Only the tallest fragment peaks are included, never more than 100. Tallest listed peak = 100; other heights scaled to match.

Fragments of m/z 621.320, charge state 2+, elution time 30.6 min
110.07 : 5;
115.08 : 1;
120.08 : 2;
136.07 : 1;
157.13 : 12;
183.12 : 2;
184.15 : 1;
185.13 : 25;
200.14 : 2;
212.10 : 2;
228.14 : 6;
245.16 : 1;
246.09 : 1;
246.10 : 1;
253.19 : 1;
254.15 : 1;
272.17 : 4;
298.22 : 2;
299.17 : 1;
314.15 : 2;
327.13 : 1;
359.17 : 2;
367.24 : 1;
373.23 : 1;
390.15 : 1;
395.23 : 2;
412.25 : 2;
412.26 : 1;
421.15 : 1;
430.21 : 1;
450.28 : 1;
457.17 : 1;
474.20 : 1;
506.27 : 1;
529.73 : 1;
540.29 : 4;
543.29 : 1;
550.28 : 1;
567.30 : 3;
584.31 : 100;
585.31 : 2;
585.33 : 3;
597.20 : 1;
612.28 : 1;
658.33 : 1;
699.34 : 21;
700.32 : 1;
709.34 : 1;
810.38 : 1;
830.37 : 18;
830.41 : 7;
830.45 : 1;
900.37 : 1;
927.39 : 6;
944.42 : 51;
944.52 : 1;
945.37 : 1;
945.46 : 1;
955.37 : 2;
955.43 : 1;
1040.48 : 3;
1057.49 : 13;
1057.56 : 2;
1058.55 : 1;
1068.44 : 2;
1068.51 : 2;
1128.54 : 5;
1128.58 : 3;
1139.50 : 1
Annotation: 272.17 y2; 584.31 y5; 699.34 y6; 830.37 y7; 944.42 y8; 1057.49 y9; 1128.54 y10; 185.13 b2; 298.22 b3; 412.26 b4; 543.29 b5; 658.33 b6; 567.30 y5-NH3; 927.39 y8-NH3; 1040.48 y9-NH3; 395.23 b4-NH3; 157.13 a2; 212.10 int. PN; 246.09 int. NM; 299.17 int. AIN; 327.13 int. DPN; 359.17 int. INM; 430.21 int. AINM; 474.20 int. INMD
Likeliest peptide: IAINMDPNTPR - high
Calculated mass: 1240.6234 Da | Intensity explained: 77% | Observed mass: 1240.625 Da

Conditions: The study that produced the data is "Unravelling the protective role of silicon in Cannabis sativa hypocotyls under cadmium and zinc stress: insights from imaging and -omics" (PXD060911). The biological source of the sample is Cannabis sativa. Sample conditions: material: hypocotyl; treatment: cadmium + silicon. Digestion enzyme: trypsin. These are CID spectra acquired on TripleTOF 6600.